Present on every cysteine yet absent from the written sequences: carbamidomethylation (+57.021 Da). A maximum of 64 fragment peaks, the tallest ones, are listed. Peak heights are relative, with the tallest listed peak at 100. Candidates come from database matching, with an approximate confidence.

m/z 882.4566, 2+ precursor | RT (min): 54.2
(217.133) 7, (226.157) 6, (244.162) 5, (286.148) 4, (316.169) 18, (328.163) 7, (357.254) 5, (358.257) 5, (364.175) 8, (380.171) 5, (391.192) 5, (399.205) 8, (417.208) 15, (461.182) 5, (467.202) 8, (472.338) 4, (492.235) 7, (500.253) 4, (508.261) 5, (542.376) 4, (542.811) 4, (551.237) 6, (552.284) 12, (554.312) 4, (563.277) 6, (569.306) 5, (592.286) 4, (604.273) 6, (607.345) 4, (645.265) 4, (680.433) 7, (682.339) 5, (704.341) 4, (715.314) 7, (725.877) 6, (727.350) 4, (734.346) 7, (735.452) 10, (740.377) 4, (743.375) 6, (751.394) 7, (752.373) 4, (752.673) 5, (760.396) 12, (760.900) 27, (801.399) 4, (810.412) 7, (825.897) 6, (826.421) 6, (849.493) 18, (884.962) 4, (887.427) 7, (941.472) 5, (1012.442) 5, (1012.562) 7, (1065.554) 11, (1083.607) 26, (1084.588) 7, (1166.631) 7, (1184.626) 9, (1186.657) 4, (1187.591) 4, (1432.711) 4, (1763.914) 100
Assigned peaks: [(244.162, "y2 +PK"), (357.254, "y3 +L"), (735.452, "y7"), (849.493, "y8 +N"), (1012.562, "y9 +Y"), (1083.607, "y10 +A"), (1184.626, "y11 +T"), (760.396, "y14 2+ +ATY"), (316.169, "b3 +IMA"), (417.208, "b4 +T"), (752.373, "b7 +YTA"), (704.341, "b13 2+"), (226.157, "y2-H2O"), (1166.631, "y11-H2O"), (751.394, "y14-H2O 2+"), (399.205, "b4-H2O"), (734.346, "b7-H2O"), (1012.442, "b9-NH3"), (217.133, "a2"), (1763.914, "precursor")]
Potential peptides:
1) IMATYTAYNGHAILPK, probability 0.99
Modified residues: none
Theoretical neutral mass: 1762.9076 Da
Error: -5.1 ppm
Explained intensity: 51%
Bonds covered: 10 of 15
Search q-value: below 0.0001
Protein: Predicted glycosyl hydrolase, GH43/DUF377 family (SAMN05444388_103154, A0A1M5KP20)
Position in protein: 291-306
Precursor neutral mass: 1762.899 Da

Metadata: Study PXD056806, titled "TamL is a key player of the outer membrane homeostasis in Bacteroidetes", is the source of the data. The sample was taken from Flavobacterium johnsoniae. Conditions of this sample: medium: CYE medium. Proteins were proteolysed with trypsin. Instrument used: timsTOF Pro.